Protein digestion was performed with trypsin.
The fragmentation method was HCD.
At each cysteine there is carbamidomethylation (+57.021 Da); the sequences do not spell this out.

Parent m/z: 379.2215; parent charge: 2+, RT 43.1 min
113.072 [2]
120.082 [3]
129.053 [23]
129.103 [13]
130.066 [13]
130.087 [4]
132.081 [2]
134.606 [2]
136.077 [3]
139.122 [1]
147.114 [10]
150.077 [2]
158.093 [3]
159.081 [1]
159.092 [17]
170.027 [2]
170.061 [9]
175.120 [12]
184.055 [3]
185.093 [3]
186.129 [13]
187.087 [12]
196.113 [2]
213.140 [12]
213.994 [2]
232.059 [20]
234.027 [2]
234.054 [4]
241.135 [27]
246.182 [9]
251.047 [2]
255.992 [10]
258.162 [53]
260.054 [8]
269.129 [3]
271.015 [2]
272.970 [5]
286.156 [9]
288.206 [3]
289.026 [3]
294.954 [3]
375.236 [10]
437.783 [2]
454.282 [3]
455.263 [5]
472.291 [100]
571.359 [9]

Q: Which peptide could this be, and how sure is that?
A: WVPSLR - secure, 99%

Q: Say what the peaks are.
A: 175.120 y1 +R, 288.206 y2 +L, 375.236 y3 +S, 472.291 y4 +P, 571.359 y5 +V, 286.156 b2 +WV, 158.093 y1-NH3, 454.282 y4-H2O, 455.263 y4-NH3, 258.162 a2, 185.093 int. PS, 159.092 immonium W

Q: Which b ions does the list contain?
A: b2.

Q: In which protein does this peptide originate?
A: SWI/SNF-related matrix-associated actin-dependent regulator of chromatin subfamily A member 1 (SMARCA1, P28370), residues 254 to 259.

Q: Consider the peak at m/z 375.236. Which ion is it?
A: m/z 375.236 is assigned as y3, that is, the last 3 residues (SLR), charge 1+.

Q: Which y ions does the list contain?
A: y1, y2, y3, y4 and y5.